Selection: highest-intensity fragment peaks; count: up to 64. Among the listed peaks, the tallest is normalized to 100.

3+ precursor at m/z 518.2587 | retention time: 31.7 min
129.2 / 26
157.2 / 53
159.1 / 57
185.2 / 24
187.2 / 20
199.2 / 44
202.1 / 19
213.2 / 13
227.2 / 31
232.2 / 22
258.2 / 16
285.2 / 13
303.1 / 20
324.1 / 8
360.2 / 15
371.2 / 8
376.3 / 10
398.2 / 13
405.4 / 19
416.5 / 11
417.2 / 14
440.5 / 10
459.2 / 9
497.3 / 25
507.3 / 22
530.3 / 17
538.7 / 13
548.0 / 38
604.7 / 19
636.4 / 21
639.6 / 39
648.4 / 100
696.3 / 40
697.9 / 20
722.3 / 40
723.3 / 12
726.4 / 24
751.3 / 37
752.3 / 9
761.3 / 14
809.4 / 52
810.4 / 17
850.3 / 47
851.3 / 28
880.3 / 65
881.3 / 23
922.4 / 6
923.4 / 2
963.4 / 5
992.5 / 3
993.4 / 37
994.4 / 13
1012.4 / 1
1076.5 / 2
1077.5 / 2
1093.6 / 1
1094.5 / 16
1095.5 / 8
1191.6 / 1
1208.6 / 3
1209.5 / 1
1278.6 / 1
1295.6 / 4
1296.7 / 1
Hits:
  TGVSNTLEN[Deamidated]EFKGR, firm
Modified residues: deamidation on N9 | Monoisotopic mass: 1551.7529 Da | Mass error: +0.9 ppm | Share of listed intensity explained: 51% | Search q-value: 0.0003 | Precursor neutral mass: 1551.754 Da
Peak assignments:
  157.2 y1-H2O
  159.1 b2
  232.2 y2
  258.2 b3
  360.2 y3
  376.3 y6++
  459.2 b5
  497.3 y8++
  507.3 y4
  548.0 y9++
  604.7 y10++
  636.4 y5
  648.4 y11++
  697.9 y12++
  726.4 y13++
  751.3 y6
  752.3 y6 iso1
  880.3 y7
  881.3 y7 iso1
  993.4 y8
  994.4 y8 iso1
  1076.5 y9-H2O
  1094.5 y9
  1095.5 y9 iso1
  1208.6 y10
  1209.5 y10 iso1
  1295.6 y11
  1296.7 y11 iso1

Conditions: The proteins were cleaved with trypsin. How were the spectra acquired? On Orbitrap Fusion, using HCD. Low-resolution MS/MS; allow 0.5 m/z on fragment masses.